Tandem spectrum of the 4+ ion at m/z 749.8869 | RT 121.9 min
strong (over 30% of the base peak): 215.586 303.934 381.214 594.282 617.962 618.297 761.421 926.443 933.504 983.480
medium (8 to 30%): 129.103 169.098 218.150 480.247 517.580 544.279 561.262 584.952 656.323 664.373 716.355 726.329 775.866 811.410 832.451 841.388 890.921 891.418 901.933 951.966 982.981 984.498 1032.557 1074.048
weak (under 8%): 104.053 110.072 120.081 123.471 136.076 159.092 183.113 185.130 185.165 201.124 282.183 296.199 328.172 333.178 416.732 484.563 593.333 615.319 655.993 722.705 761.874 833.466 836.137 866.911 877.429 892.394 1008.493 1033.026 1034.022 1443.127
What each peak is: y2 +AK at 218.15 | y3 +D at 333.18 | y4 +F at 480.25 | y5 +L at 593.33 | y6 +A at 664.37 | y7 +P at 761.42 | y7^2+ at 381.21 | y8 +A at 832.45 | y8^2+ at 416.73 | y9 +T at 933.50 | b13^2+ at 726.33 | b13^3+ at 484.56 | b14^2+ +V at 775.87 | b14^3+ at 517.58 | b15^2+ +M at 841.39 | b15^3+ at 561.26 | b16^2+ +V at 890.92 | b16^3+ at 594.28 | b17^2+ +A at 926.44 | b17^3+ at 617.96 | b18^2+ +L at 982.98 | y1-H2O at 129.10 | y2-NH3 at 201.12 | y16-NH3^2+ at 833.47 | b20-H2O^2+ at 1074.05 | internal AP at 169.10 | internal AL at 185.13 | internal PAL at 282.18 | internal PALFD at 544.28 | internal PALFDA at 615.32 | immonium M at 104.05 | immonium H at 110.07 | immonium F at 120.08 | b17^3+ iso1 at 618.30 | b16^2+ iso1 at 891.42 | b18^2+ iso1 at 983.48
Call: DDLKGDLSGHFEHVMVALVTAPALFDAK [99%]
Chemical formula: C135H210N34O41S
Precursor mass error: +2.4 ppm
Intensity explained: 74%
Bond coverage: 14 of 27
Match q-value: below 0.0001
Protein match: Annexin A3 (Anxa3, O35639)
Species: Mus musculus
Precursor neutral mass: 2995.518 Da

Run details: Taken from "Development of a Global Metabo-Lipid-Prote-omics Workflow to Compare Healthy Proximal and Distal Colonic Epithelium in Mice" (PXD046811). Sample organism: Mus musculus. Experimental condition: genotype: wild type; health: healthy. Proteins were cut into peptides with trypsin. Peptides were fragmented with HCD and the spectra were recorded on Q Exactive HF-X.